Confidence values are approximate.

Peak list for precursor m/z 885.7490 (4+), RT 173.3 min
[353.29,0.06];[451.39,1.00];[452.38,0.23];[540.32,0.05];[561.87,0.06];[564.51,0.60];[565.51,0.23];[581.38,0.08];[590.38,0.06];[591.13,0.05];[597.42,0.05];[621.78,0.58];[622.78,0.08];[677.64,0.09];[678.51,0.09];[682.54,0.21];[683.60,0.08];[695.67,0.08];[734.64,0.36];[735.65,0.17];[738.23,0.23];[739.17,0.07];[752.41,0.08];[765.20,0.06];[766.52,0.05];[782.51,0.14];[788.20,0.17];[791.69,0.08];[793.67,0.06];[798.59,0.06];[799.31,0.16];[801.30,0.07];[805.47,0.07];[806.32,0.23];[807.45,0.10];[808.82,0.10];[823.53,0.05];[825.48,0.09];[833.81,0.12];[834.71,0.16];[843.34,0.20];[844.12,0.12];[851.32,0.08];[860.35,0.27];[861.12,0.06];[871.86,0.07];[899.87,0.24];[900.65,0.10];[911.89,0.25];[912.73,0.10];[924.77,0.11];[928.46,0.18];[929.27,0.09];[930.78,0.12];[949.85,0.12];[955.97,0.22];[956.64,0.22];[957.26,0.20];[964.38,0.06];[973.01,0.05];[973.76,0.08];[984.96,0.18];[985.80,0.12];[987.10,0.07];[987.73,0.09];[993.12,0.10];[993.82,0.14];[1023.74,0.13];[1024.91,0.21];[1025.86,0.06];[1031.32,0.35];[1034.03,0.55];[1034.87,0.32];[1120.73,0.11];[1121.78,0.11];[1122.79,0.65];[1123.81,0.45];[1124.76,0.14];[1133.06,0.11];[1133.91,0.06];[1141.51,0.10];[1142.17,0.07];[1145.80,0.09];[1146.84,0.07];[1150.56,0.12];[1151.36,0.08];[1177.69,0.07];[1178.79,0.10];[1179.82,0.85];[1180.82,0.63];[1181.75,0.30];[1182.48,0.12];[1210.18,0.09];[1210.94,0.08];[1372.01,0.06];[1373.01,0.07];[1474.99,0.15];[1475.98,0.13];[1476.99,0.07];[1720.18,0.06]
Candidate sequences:
- (tmtpro)-TYLPDEVGPPTPFPEPGAEPPLTVGLLK(tmtpro) [near certain]
Molecular formula: C154[13C]14H261N31[15N]4O47
Precursor error: +5.9 ppm
Bonds covered: 14 of 27
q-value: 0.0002
Protein match: BLOC-2 complex member HPS6 (HPS6, Q86YV9)
Residues: 710-737
Protein's organism: Homo sapiens
Residues whose order the peaks leave open: T1-L3, P4-E6, P10-T11, P12-F13, P14-E15, P16-E19, P20-T23
Fragment assignments: 451.39: y1 | 452.38: y1 M+1 | 564.51: y2 | 565.51: y2 M+1 | 621.78: y9 2+ | 677.64: y3 | 682.54: b3 | 683.60: b3 M+1 | 734.64: y4 | 735.65: y4 M+1 | 798.59: y13 2+ | 833.81: y5 | 911.89: y15 2+ | 1023.74: b6 | 1034.03: y17 2+ | 1122.79: b7 | 1123.81: b7 M+1 | 1133.06: y19 2+ | 1179.82: b8 | 1180.82: b8 M+1 | 1474.99: b11 | 1475.98: b11 M+1

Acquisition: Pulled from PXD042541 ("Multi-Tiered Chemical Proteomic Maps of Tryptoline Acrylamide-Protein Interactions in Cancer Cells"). Sample species: Homo sapiens. Sample conditions: strain: Ramos; material: cells. The peptides result from digestion with trypsin. Fragmentation was carried out by CID. Fragment masses are of low resolution, good to about 0.5 m/z.